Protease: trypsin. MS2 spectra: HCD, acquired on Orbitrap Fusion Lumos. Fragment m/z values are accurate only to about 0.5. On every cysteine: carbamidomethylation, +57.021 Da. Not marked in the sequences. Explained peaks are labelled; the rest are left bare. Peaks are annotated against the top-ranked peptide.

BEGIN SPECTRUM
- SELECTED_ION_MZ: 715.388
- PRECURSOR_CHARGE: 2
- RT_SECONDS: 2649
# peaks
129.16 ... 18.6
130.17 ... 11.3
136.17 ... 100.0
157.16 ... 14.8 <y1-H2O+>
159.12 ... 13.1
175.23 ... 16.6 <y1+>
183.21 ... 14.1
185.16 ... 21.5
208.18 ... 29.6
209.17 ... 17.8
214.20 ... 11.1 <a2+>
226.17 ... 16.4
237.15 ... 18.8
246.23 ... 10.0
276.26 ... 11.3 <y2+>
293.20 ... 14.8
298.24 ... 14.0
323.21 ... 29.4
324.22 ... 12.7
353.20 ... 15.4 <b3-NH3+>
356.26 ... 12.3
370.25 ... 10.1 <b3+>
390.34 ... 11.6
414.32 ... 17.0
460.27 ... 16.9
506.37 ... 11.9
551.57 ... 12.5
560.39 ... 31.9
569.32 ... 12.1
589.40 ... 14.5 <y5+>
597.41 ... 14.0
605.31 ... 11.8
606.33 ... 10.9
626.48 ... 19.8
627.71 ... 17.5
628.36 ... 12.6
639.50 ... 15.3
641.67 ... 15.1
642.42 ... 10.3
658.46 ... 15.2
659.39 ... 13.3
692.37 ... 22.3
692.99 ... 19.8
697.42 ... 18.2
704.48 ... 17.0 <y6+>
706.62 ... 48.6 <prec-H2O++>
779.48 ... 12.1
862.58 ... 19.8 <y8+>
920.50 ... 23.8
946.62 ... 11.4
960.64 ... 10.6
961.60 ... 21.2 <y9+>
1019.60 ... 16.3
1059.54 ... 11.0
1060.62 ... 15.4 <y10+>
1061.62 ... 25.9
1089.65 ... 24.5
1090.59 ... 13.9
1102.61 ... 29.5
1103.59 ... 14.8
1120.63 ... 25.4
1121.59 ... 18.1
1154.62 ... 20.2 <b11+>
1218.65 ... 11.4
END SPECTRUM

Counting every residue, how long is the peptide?
Peptide length = 13 residues.

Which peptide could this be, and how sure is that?
QLQVVTGDLAETR, 0.99

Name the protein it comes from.
Uncharacterized protein (Tb06.28P18.330, Q585Q1), residues 210 to 222.